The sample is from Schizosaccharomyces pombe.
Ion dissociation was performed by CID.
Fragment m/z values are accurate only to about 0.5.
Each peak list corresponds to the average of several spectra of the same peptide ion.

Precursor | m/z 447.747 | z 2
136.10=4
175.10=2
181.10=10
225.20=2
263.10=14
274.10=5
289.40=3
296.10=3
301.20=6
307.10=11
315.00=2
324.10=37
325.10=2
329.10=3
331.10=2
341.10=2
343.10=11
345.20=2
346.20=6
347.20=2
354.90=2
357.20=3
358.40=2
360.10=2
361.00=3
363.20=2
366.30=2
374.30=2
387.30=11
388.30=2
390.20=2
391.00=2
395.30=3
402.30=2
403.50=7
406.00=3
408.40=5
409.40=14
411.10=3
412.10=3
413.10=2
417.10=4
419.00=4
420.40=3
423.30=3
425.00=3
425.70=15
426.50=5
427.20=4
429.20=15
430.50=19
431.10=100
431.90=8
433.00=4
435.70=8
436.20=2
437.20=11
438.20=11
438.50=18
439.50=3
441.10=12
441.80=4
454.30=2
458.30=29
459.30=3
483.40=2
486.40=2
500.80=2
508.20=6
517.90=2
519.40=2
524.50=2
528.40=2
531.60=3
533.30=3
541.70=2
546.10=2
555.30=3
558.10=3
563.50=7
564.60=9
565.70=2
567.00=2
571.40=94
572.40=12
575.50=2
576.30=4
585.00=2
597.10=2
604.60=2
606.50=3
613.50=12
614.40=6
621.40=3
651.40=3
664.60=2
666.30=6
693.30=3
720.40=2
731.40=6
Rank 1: YC(+57.02)LAIVR 99%
Cleavages seen: 6 of 6
Organism: Schizosaccharomyces pombe
Order taken from the database: none
Marked peaks:
175.10: y1
274.10: y2
387.30: y3
458.30: y4
571.40: y5
731.40: y6
324.10: b2
437.20: b3
508.20: b4
621.40: b5
720.40: b6
307.10: b2-NH3
296.10: a2
388.30: y3 13C
459.30: y4 13C
572.40: y5 13C